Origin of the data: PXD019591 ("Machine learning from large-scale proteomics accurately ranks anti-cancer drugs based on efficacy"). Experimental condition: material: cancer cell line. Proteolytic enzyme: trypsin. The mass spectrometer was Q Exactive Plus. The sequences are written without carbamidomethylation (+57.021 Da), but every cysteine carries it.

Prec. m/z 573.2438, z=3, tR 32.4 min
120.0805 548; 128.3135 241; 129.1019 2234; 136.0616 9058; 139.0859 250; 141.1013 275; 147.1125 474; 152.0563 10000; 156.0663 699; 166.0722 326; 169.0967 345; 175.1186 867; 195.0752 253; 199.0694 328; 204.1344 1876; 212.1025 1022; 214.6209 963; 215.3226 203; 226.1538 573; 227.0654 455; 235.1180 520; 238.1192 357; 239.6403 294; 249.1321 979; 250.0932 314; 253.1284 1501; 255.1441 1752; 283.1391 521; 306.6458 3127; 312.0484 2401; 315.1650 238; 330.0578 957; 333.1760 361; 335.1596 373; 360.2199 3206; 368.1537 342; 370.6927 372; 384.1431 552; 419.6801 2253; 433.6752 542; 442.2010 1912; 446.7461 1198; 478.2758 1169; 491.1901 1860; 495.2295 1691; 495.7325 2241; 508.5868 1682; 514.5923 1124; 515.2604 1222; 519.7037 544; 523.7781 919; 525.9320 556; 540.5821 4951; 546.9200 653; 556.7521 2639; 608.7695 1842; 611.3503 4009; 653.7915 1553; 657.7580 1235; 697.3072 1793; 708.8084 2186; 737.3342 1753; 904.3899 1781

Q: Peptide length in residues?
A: Its length is 15 residues.

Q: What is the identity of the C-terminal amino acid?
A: Lysine, K.

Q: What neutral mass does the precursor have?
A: Mass (neutral) 1716.710 Da, computed as (m/z − 1.00728) × 3.

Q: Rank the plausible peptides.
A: RRDS(ph)DGVDGFEAEGK
Certainty: very strong
Alternatives: none close

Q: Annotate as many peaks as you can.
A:
m/z 120.0805: Imm-F
m/z 129.1019: y1-H2O
m/z 147.1125: y1
m/z 204.1344: y2
m/z 214.6209: b3 2+
m/z 249.1321: b4-H3PO4 2+
m/z 306.6458: b5-H3PO4 2+
m/z 315.1650: y3-H2O
m/z 333.1760: y3
m/z 335.1596: b6-H3PO4 2+
m/z 384.1431: b6 2+
m/z 433.6752: b7 2+
m/z 442.2010: b8-H3PO4 2+
m/z 491.1901: b8 2+
m/z 495.7325: y10-H2O 2+
m/z 519.7037: b9 2+
m/z 540.5821: parent-H3PO4 3+
m/z 608.7695: b11-H3PO4 2+
m/z 657.7580: b11 2+
m/z 708.8084: b13-H3PO4 2+
m/z 737.3342: y7

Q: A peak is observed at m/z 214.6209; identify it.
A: That's b3 2+ at m/z 214.6209, in other words the first 3 residues (RRD), charge 2+.

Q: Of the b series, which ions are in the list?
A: b3, b6, b7, b8, b9 and b11.

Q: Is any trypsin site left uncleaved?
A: Missed sites: 2, after R1 and R2.